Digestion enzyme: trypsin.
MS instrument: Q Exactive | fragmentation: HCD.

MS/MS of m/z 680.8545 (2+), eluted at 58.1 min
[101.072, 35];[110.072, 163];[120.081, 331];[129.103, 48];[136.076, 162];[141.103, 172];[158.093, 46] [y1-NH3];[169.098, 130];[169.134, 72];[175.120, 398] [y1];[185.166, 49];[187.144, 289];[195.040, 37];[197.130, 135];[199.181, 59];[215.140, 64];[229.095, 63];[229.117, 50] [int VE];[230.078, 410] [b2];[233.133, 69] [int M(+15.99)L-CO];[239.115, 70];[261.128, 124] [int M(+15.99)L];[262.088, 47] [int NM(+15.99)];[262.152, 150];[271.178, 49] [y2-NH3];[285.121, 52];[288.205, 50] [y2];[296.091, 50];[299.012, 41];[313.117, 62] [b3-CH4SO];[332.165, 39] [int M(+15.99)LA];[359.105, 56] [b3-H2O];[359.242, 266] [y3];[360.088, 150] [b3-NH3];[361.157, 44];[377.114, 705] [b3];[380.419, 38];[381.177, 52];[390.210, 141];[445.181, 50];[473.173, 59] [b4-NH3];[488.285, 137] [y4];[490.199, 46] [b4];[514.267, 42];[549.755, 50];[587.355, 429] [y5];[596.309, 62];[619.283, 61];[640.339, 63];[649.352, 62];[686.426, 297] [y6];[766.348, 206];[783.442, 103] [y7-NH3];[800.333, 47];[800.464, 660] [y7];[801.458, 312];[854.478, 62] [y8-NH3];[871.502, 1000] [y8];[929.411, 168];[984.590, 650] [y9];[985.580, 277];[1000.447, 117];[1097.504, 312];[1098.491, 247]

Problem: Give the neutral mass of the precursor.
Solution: Take the m/z, subtract 1.00728, multiply what remains by 2, and you get 1359.694 Da.

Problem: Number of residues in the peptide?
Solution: 12 amino acid residues.

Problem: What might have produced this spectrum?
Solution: DNM(+15.99)LANVVEALR
Reliability: 99%

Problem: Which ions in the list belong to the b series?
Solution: b2, b3 and b4.

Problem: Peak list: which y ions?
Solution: y1, y2, y3, y4, y5, y6, y7, y8 and y9.